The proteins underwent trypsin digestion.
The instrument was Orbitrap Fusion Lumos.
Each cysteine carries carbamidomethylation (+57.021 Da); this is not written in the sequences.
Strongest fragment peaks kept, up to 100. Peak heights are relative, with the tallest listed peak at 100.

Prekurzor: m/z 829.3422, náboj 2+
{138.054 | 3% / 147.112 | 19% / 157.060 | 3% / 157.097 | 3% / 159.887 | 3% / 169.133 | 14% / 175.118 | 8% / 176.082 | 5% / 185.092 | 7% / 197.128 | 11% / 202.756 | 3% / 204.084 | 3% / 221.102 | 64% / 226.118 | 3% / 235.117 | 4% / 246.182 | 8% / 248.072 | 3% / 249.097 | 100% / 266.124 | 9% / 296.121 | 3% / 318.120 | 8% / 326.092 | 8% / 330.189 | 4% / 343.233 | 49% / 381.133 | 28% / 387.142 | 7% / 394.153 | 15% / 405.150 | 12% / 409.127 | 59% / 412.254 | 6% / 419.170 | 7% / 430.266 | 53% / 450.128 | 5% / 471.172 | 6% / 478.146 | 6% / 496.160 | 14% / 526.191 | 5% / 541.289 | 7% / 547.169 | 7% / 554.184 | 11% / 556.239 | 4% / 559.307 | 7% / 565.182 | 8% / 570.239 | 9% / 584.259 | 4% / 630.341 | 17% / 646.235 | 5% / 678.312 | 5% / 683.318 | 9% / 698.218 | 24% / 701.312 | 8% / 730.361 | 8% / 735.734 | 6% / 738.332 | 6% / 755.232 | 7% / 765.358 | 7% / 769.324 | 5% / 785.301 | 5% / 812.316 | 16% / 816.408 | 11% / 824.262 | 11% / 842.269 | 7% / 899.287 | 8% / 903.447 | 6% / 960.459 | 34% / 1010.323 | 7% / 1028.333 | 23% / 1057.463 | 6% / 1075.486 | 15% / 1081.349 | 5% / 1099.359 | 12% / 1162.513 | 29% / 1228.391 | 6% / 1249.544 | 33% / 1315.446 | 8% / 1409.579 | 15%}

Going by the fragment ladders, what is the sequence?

The precursor sits at m/z 829.3422 with charge 2+, so the neutral mass is 1656.670 Da.

In the y series, reading runs from the C-terminus and begins at water plus a proton (19.018):
y1 147.112: +128.094 = K
y2 246.182: +99.070 = V
y3 343.233: +97.051 = P
y4 430.266: +87.033 = S
y5 559.307: +129.041 = E
y6 630.341: +71.034 = A
y? 816.408: +186.067 = a gap (could be W, or A + D, or E + G, in either order)
y? 903.447: +87.039 = S
y? 960.459: +57.012 = G
y? 1075.486: +115.027 = D
y? 1162.513: +87.027 = S
y? 1249.544: +87.031 = S
y? 1409.579: +160.035 = C(+57.02)
From the last y ion to the intact peptide (MH+): 248.10 = a gap (could be F + T, or M(+15.99) + T, in either order)

b series from the N-terminal end, starting value H+ (1.007):
b2 249.097: +248.090 = a gap (could be M(+15.99) + T, in either order)
b3 409.127: +160.030 = C(+57.02)
b4 496.160: +87.033 = S
b6 698.218: +202.058 = a gap (could be A + M, or D + S, in either order)
b7 755.232: +57.014 = G
b8 842.269: +87.037 = S
b9 899.287: +57.018 = G
b10 1028.333: +129.046 = E
b11 1099.359: +71.026 = A
b13 1315.446: +216.087 = a gap (could be D + T, or E + S, in either order)
Last b -> MH+ - H2O (whole peptide): 324.22 = an unread stretch

These steps get as far as (248.090 Da)CSSDGSGEAESPVK, leaving the gaps open.

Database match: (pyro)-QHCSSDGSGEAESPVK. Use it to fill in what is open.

Gap 248.090 -> (pyro)-QH (248.091)
The whole peptide comes to 1656.669 Da, against 1656.670 measured.

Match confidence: 0.99
Peak annotations: 147.112 is y1+ | 157.097 is int. SP-CO | 169.133 is int. PV-CO | 185.092 is int. SP | 197.128 is int. PV | 221.102 is a2+ | 246.182 is y2+ | 249.097 is b2+ | 343.233 is y3+ | 381.133 is a3+ | 409.127 is b3+ | 412.254 is y4-H2O+ | 430.266 is y4+ | 450.128 is int. CSSD | 478.146 is b4-H2O+ | 496.160 is b4+ | 541.289 is y5-H2O+ | 559.307 is y5+ | 565.182 is b5-H2O+ | 630.341 is y6+ | 698.218 is b6+ | 755.232 is b7+ | 816.408 is y8+ | 824.262 is b8-H2O+ | 842.269 is b8+ | 899.287 is b9+ | 903.447 is y9+ | 960.459 is y10+ | 1010.323 is b10-H2O+ | 1028.333 is b10+ | 1057.463 is y11-H2O+ | 1075.486 is y11+ | 1081.349 is b11-H2O+ | 1099.359 is b11+ | 1162.513 is y12+ | 1249.544 is y13+ | 1315.446 is b13+ | 1409.579 is y14+